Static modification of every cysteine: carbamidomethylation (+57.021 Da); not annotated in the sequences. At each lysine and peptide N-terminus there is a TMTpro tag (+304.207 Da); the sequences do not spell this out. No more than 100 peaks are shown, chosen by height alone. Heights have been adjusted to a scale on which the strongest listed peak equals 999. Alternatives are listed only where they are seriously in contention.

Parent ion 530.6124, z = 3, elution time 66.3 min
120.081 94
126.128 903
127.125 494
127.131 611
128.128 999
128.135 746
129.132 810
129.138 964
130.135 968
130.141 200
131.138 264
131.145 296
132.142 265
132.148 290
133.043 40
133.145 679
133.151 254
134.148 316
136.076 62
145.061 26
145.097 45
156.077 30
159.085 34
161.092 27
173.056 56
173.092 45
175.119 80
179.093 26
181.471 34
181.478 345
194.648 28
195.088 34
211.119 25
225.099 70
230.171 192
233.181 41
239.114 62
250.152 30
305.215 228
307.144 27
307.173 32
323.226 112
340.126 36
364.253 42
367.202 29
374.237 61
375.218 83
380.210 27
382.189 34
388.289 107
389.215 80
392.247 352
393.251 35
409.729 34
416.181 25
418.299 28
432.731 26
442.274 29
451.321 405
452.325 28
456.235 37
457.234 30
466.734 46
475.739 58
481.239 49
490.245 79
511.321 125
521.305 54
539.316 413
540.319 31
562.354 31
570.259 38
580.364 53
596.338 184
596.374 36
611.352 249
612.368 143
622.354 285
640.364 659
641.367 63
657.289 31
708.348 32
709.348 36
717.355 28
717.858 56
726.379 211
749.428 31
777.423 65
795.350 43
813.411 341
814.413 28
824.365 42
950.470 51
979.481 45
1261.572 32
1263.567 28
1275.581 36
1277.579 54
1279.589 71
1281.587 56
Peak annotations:
451.321: y1 +K
611.352: y2 +C
726.379: y3 +D
813.411: y4 +S
950.470: y5 +H
475.739: y5 2+
392.247: b1 +S
539.316: b2 +F
640.364: b3 +T
777.423: b4 +H
389.215: b4 2+
432.731: b5 2+ +S
979.481: b6 +D
490.245: b6 2+
570.259: b7 2+ +C
709.348: y3-NH3
466.734: y5-H2O 2+
521.305: b2-H2O
622.354: b3-H2O
380.210: b4-H2O 2+
481.239: b6-H2O 2+
364.253: a1
511.321: a2
612.368: a3
749.428: a4
211.119: int(TH-CO)
225.099: int(HS)
239.114: int(TH)
340.126: int(HSD)
120.081: Imm-F
133.043: Imm-C(cam)
305.215: whole tag
126.128: reporter
127.125: reporter
127.131: reporter
128.128: reporter
128.135: reporter
129.132: reporter
129.138: reporter
130.135: reporter
130.141: reporter
131.138: reporter
131.145: reporter
132.142: reporter
132.148: reporter
133.145: reporter
133.151: reporter
134.148: reporter
393.251: b1 isotope
452.325: y1 isotope
540.319: b2 isotope
641.367: b3 isotope
814.413: y4 isotope
ID: SFTHSDCK (prob. 99%)
Precursor error: -0.7 ppm
Explained intensity: 84%
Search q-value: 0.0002
Measured neutral mass: 1588.815 Da
Order not shown by the fragments: none

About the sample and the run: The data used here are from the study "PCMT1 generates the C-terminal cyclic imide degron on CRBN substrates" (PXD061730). Species listed for the study: Homo sapiens and Mus musculus. Experimental condition: run type: fraction series; material: hippocampus; tmt channels: wild type and Crbn knockout mice (4 each); fraction: 4. Peptides were generated by digestion with trypsin. Mass spectrometer: Orbitrap Eclipse. Fragmentation method: HCD.